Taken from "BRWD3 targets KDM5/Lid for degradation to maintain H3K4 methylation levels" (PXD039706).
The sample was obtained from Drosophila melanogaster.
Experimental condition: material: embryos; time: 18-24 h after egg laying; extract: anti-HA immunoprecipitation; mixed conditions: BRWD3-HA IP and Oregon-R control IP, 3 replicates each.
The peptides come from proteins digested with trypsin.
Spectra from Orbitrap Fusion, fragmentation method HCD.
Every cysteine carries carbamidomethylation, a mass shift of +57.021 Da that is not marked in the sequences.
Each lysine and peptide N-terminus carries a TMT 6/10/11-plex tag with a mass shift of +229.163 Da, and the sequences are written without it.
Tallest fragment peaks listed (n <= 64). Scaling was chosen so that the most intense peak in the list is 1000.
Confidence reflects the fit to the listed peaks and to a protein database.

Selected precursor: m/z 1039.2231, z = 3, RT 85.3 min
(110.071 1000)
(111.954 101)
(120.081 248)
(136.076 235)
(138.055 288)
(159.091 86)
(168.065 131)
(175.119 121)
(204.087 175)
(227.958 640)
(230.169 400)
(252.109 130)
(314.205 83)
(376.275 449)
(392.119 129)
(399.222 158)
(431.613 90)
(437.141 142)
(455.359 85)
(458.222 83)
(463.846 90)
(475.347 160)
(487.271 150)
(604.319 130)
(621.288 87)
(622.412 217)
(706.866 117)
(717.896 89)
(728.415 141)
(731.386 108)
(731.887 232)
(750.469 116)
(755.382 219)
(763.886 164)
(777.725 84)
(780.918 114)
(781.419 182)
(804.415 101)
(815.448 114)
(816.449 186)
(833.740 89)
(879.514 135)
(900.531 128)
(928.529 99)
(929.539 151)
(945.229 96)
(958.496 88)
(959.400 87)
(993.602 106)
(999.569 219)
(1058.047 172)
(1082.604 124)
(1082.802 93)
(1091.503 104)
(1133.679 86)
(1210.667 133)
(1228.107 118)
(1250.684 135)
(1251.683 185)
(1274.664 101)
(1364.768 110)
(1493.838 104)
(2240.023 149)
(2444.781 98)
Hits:
- EQLQSLAM(ox)QHNVQIEEIEQFVK: firm, 99%
Modifications: oxidation on M8; Calculated mass: 3114.6425 Da; Explained intensity: 41%; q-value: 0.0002; Precursor neutral mass: 3114.647 Da
Peaks accounted for: 110.071 = imm H | 120.081 = imm F | 230.169 = intact tag | 376.275 = y_1 | 475.347 = y_2 | 487.271 = b_2 | 622.412 = y_3 | 728.415 = b_4 | 750.469 = y_4 | 815.448 = b_5 | 879.514 = y_5 | 900.531 = a_6 | 928.529 = b_6 | 999.569 = b_7 | 1082.604 = b_8-CH4SO | 1210.667 = b_9-CH4SO | 1250.684 = y_8 | 1251.683 = y_8 13C | 1274.664 = b_9